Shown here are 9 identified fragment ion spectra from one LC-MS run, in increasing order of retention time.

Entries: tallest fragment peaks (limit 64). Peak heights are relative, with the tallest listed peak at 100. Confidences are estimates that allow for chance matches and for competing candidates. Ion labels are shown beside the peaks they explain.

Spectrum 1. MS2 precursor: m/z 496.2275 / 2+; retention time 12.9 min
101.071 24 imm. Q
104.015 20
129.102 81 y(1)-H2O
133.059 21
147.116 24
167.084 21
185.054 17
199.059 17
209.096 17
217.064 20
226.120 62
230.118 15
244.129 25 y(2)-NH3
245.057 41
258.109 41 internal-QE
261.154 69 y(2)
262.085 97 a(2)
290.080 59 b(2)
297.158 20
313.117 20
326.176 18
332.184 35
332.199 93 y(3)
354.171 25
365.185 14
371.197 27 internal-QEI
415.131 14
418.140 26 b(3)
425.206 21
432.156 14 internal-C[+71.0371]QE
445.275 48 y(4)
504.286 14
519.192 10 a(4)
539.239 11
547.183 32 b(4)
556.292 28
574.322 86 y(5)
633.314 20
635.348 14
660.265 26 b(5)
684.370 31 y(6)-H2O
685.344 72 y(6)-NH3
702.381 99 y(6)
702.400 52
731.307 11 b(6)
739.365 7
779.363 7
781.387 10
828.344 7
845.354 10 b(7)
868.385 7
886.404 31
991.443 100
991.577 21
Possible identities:
1. DC[+71.0371]QEIANK [probable]

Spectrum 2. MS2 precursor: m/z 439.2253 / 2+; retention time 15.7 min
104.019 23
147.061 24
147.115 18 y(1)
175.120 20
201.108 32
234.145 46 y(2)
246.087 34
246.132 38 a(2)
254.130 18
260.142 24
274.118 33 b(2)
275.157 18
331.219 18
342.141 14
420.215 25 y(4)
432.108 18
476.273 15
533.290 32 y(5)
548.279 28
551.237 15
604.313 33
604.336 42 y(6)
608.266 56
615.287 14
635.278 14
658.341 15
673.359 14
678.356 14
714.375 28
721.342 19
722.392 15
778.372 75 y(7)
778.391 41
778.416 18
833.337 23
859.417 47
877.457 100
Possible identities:
1. VC[+71.0371]ALGESK [probable]

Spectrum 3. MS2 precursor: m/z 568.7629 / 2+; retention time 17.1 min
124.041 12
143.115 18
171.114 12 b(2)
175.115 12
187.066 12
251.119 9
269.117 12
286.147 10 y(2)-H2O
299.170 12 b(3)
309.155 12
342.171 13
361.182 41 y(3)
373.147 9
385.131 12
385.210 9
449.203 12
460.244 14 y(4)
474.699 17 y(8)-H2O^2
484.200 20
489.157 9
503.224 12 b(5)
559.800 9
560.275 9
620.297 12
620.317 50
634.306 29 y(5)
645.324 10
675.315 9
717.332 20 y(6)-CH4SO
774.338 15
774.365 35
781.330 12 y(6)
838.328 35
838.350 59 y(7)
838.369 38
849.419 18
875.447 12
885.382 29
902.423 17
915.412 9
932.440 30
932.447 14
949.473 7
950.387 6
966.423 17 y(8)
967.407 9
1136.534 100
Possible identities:
1. GLQGM[+15.9949]C[+71.0371]VGER [probable]

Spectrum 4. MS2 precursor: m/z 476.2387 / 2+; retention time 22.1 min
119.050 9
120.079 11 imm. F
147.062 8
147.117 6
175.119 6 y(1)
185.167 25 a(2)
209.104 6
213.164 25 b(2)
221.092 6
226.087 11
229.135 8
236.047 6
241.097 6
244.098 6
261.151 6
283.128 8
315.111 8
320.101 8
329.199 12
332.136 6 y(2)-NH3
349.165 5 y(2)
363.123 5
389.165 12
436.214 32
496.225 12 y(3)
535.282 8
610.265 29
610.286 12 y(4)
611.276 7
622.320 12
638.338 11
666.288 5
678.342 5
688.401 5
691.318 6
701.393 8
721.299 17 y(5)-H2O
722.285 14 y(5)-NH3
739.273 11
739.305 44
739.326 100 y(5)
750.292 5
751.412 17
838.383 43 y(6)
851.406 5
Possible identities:
1. LVENFC[+71.0371]R [probable]

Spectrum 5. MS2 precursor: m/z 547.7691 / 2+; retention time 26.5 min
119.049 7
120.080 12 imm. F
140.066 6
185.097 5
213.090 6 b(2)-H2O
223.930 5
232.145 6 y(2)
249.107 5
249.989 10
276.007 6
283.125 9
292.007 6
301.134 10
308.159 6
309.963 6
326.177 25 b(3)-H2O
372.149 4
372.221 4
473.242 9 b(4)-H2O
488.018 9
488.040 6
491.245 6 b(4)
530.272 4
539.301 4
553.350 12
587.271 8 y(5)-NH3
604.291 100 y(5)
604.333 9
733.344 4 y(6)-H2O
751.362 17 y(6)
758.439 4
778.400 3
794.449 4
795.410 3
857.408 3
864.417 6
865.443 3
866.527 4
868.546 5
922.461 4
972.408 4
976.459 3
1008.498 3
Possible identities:
1. ETLFPTC[+71.0371]GR [probable]

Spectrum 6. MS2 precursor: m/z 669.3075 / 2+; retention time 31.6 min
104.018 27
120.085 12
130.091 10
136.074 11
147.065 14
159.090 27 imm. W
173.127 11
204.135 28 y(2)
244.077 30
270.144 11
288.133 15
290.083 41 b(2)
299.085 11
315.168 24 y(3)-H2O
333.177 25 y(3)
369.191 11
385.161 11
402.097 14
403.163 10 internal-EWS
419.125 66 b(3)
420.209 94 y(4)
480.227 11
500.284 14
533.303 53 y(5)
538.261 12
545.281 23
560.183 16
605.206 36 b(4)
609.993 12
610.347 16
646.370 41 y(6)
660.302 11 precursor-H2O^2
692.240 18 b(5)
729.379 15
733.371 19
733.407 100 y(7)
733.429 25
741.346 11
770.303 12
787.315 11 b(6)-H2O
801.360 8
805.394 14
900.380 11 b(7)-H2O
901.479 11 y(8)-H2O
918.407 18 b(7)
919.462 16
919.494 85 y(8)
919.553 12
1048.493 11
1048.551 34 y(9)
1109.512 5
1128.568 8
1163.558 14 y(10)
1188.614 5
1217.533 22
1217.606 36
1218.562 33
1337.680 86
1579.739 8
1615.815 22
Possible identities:
1. C[+71.0371]DEWSIISEGK [probable]

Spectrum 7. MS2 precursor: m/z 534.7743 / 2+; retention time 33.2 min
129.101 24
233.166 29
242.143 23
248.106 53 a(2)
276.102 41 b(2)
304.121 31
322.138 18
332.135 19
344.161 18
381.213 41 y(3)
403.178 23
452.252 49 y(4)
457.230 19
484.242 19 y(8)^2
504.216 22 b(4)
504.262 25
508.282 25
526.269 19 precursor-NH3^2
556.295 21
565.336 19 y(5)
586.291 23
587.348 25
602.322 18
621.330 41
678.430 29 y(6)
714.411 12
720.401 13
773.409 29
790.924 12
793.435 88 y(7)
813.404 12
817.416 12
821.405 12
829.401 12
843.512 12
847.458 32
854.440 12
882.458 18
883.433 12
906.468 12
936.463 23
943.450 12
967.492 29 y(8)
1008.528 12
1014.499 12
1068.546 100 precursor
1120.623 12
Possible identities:
1. TC[+71.0371]DLLASFK [probable]

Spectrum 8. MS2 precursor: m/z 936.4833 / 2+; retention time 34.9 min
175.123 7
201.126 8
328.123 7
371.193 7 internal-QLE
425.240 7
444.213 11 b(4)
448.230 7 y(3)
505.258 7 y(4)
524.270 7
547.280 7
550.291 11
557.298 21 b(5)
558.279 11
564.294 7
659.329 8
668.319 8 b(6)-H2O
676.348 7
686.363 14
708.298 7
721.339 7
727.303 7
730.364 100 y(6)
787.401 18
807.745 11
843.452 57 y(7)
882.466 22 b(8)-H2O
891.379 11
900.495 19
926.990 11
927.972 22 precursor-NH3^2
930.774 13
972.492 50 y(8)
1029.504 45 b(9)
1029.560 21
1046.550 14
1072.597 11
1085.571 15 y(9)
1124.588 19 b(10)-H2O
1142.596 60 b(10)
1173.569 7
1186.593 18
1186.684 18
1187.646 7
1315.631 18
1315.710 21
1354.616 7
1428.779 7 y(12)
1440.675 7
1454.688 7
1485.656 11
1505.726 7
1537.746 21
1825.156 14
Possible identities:
1. DTVQLETLELPQGC[+71.0371]VR [probable]

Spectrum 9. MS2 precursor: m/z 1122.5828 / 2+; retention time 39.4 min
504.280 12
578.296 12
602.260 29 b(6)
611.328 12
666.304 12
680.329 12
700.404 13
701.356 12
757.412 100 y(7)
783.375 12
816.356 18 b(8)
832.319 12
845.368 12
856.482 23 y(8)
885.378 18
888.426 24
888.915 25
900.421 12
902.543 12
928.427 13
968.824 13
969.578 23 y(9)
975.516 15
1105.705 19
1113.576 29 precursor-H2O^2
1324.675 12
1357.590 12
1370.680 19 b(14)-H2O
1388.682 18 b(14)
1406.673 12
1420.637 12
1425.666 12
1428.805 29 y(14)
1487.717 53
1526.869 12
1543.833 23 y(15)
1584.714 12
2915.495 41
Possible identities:
1. GGC[+71.0371]EAIVDTGTSLLVGPVEEVK [probable]

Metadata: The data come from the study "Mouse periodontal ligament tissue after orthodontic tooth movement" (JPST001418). Organism(s): Mus musculus. The sample: strain: C57BL/6J; material: periodontal ligament, mesial side (compression); treatment: orthodontic tooth movement (Ni-Ti coil spring, 25 gf); time: 14 days. The protein sample was treated with trypsin for digestion. The peptides were measured on TripleTOF 5600.